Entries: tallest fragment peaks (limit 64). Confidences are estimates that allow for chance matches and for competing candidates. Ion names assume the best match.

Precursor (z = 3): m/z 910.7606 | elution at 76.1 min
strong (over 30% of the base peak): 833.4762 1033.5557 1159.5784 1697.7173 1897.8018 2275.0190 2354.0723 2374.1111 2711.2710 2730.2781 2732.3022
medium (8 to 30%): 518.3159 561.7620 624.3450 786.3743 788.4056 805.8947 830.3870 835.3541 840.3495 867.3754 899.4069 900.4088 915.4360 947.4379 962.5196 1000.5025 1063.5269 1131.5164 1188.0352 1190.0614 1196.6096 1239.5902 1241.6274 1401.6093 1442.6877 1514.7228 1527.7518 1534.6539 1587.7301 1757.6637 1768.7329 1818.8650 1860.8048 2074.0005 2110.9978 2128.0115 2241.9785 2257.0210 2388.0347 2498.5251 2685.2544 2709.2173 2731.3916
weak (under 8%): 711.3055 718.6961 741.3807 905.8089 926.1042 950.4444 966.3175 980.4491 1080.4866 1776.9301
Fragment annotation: [(518.3159, "b5"), (833.4762, "y7"), (840.3495, "b15-H2O(2+)"), (962.5196, "y8"), (1033.5557, "y9"), (1196.6096, "y10"), (1534.6539, "b14"), (1697.7173, "b15"), (1768.7329, "b16"), (1897.8018, "b17"), (2730.2781, "precursor")]
Match: VPLAHPEDM(+15.99)DPSDNYAEPIDTIFK
Certainty: 60%
Measured neutral mass: 2729.260 Da

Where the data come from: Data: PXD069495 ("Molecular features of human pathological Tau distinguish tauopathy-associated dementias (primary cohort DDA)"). Derived from Homo sapiens. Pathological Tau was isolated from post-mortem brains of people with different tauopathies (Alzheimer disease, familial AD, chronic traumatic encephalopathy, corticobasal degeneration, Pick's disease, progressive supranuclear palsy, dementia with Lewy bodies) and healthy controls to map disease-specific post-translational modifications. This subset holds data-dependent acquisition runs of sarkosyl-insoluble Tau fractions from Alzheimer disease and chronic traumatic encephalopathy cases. Recorded for this sample: material: cerebral cortex; clinical group: chronic traumatic encephalopathy; extract: sarkosyl-insoluble fraction. Enzyme used for proteolysis: trypsin. Data acquired on timsTOF Pro.